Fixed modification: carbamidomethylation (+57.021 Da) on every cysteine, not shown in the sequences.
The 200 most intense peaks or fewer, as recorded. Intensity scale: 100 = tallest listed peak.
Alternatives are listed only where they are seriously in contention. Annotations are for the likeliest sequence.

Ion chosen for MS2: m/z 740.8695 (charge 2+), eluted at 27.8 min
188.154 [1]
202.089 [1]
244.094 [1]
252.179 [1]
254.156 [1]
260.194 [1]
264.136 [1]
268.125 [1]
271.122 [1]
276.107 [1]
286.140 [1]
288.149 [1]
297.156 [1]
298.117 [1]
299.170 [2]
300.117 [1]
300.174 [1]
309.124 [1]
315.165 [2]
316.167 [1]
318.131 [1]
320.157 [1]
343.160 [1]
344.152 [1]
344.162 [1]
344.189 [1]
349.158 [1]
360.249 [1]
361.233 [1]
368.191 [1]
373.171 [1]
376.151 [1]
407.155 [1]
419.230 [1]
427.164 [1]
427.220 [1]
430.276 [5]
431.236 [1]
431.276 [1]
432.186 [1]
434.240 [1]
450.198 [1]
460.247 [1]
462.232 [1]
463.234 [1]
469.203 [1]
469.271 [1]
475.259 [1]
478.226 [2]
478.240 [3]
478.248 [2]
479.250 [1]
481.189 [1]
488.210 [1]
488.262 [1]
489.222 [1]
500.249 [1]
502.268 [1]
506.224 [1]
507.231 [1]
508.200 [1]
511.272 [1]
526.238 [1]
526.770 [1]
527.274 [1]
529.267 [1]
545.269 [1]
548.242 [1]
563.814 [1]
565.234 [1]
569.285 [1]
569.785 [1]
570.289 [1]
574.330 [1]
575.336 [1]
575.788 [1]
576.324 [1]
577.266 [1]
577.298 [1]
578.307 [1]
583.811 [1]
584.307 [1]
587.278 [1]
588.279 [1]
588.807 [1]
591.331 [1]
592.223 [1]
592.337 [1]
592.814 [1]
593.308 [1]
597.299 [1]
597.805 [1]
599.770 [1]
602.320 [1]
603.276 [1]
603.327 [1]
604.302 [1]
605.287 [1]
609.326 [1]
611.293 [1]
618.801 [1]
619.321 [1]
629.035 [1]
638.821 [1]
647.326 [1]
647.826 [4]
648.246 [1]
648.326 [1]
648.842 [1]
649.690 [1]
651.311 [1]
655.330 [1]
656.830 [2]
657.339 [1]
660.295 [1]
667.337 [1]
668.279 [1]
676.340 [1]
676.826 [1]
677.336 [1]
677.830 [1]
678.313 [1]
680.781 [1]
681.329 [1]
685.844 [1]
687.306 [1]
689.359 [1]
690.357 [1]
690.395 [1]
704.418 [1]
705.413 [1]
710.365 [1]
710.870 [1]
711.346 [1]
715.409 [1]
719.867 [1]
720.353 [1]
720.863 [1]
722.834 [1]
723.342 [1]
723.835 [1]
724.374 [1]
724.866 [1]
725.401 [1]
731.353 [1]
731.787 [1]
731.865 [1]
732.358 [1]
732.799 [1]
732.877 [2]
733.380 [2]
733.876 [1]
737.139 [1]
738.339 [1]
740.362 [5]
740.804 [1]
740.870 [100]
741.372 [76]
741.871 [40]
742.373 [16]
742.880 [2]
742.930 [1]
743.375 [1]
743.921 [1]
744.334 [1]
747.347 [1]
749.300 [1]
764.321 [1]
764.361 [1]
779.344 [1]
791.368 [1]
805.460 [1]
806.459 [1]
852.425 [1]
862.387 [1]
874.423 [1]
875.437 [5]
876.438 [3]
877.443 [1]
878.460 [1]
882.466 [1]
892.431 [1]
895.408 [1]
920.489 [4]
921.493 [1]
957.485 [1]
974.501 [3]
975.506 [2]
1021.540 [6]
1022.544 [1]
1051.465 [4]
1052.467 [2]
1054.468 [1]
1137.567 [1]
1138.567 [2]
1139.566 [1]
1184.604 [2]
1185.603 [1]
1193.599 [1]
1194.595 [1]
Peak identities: y(4) = 430.276 | y(6) = 602.320 | y(7) = 715.409 | y(8) = 878.460 | y(11) = 1193.599 | y(11)²⁺ = 597.299 | b(2) = 288.149 | b(5) = 603.276 | b(9) = 1051.465 | b(9)²⁺ = 526.238 | b(2)-NH3 = 271.122 | b(6)-NH3 = 749.300 | b(7)-NH3 = 862.387 | parent-H2O²⁺ = 731.865 | parent-NH3²⁺ = 732.358 | parent²⁺ = 740.870 | y(4)+i = 431.276 | y(11)²⁺+i = 597.805 | y(6)+i = 603.327 | parent²⁺+i = 741.372 | parent²⁺+2i = 741.871 | parent²⁺+3i = 742.373 | b(9)+i = 1052.467 | y(11)+i = 1194.595
Shortlist:
1. MRPSMYIGDVGVR (0.70)
Precursor neutral mass: 1479.724 Da
Apparently also in the isolation window: GEGVYVWDVDGKR, charge 2, m/z 740.36; its peaks: b(3) = 244.094 | b(4) = 343.160 | y(4) = 475.259 | b(5) = 506.224 | y(5) = 574.330 | y(6) = 689.359 | b(7) = 791.368 | y(7) = 875.437 | y(8) = 974.501 | y(9) = 1137.567

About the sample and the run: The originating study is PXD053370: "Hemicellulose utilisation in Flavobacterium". The analysed material came from Flavobacterium sp. F52. Cultures harvested at mid-late growth, lysed by boiling in LDS buffer, single SDS-PAGE gel band excised, reduced/alkylated, trypsin digested; nanoLC-ESI-MS/MS on Orbitrap Fusion, 60 min gradient, 25 cm column; MaxQuant LFQ. Conditions of this sample: strain: DSM2064 (UW101); material: whole cells; medium: minimal A medium with xyloglucan. Cleavage enzyme: trypsin. Acquisition instrument: Orbitrap Fusion.